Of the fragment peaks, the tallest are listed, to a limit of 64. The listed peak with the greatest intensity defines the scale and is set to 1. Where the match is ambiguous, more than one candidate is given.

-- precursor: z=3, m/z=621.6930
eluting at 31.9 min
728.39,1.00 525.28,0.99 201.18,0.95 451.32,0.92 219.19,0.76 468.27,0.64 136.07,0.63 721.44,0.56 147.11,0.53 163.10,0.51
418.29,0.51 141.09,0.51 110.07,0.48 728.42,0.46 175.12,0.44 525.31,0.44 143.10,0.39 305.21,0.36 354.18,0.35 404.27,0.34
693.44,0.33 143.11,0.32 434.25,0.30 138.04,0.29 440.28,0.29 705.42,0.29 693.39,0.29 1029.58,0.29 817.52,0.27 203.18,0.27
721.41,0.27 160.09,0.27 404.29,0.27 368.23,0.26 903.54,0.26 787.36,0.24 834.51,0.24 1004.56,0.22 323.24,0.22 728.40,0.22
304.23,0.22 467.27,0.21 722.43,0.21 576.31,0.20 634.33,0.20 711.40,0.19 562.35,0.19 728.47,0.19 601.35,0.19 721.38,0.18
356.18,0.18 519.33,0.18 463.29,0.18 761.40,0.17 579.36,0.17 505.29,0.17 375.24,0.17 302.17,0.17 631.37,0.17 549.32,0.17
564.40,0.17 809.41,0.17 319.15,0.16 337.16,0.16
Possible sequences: {"(itraq8)-YGPVISTIPQQLSR": 0.90}
Mods: an iTRAQ 8-plex tag on the N-terminus
Elemental formula: C77[13C]7H139N22[15N]O24
Share of listed intensity explained: 16%
From protein: Pre-mRNA cleavage factor Im 25 kDa subunit (Ahy_A09g042478, A0A445BFZ9)
Location: 183-196
Protein's organism: Arachis hypogaea
Precursor neutral mass: 1862.057 Da
What each peak is:
728.39,1.00 [n/a] 525.28,0.99 [n/a] 201.18,0.95 [n/a] 451.32,0.92 [n/a] 219.19,0.76 [n/a] 468.27,0.64 [n/a] 136.07,0.63 [Imm-Y] 721.44,0.56 [n/a] 147.11,0.53 [n/a] 163.10,0.51 [n/a]
418.29,0.51 [n/a] 141.09,0.51 [n/a] 110.07,0.48 [n/a] 728.42,0.46 [n/a] 175.12,0.44 [y1] 525.31,0.44 [b2] 143.10,0.39 [n/a] 305.21,0.36 [n/a] 354.18,0.35 [n/a] 404.27,0.34 [n/a]
693.44,0.33 [n/a] 143.11,0.32 [n/a] 434.25,0.30 [n/a] 138.04,0.29 [n/a] 440.28,0.29 [a1] 705.42,0.29 [n/a] 693.39,0.29 [n/a] 1029.58,0.29 [y9] 817.52,0.27 [n/a] 203.18,0.27 [n/a]
721.41,0.27 [b4] 160.09,0.27 [n/a] 404.29,0.27 [n/a] 368.23,0.26 [n/a] 903.54,0.26 [b6-H2O] 787.36,0.24 [n/a] 834.51,0.24 [b5] 1004.56,0.22 [b7-H2O] 323.24,0.22 [n/a] 728.40,0.22 [y6]
304.23,0.22 [n/a] 467.27,0.21 [n/a] 722.43,0.21 [n/a] 576.31,0.20 [n/a] 634.33,0.20 [n/a] 711.40,0.19 [n/a] 562.35,0.19 [n/a] 728.47,0.19 [n/a] 601.35,0.19 [n/a] 721.38,0.18 [n/a]
356.18,0.18 [n/a] 519.33,0.18 [n/a] 463.29,0.18 [n/a] 761.40,0.17 [n/a] 579.36,0.17 [n/a] 505.29,0.17 [n/a] 375.24,0.17 [y3] 302.17,0.17 [n/a] 631.37,0.17 [n/a] 549.32,0.17 [n/a]
564.40,0.17 [n/a] 809.41,0.17 [n/a] 319.15,0.16 [n/a] 337.16,0.16 [n/a]

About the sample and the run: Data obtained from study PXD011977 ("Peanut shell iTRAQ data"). Origin (species): Arachis hypogaea. Sample conditions: run type: fraction series; material: shell; extract: high-pH reversed-phase peptide fraction; itraq channels: mixed treatment conditions. The protease used was trypsin. Mass spectrometer: TripleTOF 5600.